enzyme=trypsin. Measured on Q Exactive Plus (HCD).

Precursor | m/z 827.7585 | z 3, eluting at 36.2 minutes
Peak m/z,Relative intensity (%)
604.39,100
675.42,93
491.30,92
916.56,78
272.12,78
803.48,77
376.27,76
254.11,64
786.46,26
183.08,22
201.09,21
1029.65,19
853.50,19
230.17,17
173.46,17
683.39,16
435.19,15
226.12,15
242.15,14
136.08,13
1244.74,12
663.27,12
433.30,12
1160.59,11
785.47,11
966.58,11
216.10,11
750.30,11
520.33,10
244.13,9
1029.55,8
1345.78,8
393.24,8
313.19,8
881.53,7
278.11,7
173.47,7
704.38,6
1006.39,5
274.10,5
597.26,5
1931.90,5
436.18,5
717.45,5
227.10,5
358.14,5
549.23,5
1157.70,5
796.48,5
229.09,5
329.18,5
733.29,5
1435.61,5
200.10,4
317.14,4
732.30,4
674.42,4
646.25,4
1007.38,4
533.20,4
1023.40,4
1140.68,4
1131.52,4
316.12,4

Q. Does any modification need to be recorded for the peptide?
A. Yes, namely acetylation on the N-terminus and a TMT 6/10/11-plex tag on K21.

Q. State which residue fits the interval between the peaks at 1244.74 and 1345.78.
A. The gap is 101.04, which matches threonine (T), residue mass 101.05.

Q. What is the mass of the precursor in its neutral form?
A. The calculation (m/z − 1.00728) × 3 returns 2480.254 Da.

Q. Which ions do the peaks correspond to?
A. 136.08 Imm-Y | 183.08 b_2-H2O | 200.10 QA internal | 201.09 b_2 | 216.10 SQ internal | 229.09 NN internal | 230.17 tag ion | 242.15 QI internal | 244.13 a_3 | 254.11 b_3-H2O | 272.12 b_3 | 274.10 TGD internal | 278.11 YN internal | 313.19 LQA internal | 316.12 NNS internal | 317.14 TSQ internal | 329.18 SQI internal | 376.27 y_1 | 393.24 y_5-H2O++ | 435.19 b_4 | 436.18 SAYN internal | 491.30 y_2 | 549.23 b_5 | 604.39 y_3 | 646.25 b_6-NH3 | 663.27 b_6 | 675.42 y_4 | 732.30 b_7-H2O | 750.30 b_7 | 785.47 y_5-H2O | 786.46 y_5-NH3 | 803.48 y_5 | 916.56 y_6 | 1023.40 b_10 | 1029.65 y_7 | 1140.68 y_8-NH3 | 1157.70 y_8 | 1244.74 y_9 | 1345.78 y_10

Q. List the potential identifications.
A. [Acetyl]-ASAYNNSTGDLTSQILQALDK[TMT6plex]
ID confidence: very strong
Not ruled out: nothing close
Apparently also in the isolation window: [TMT6plex]-DM[Oxidation]IVVPEMIGSVIGIYSGK[TMT6plex], 3+, precursor 828.13. Ions: 433.30 y_2 | 520.33 y_3 | 683.39 y_4 | 704.38 b_4 | 796.48 y_5 | 853.50 y_6 | 966.58 y_7 | 1029.55 b_7 | 1160.59 b_8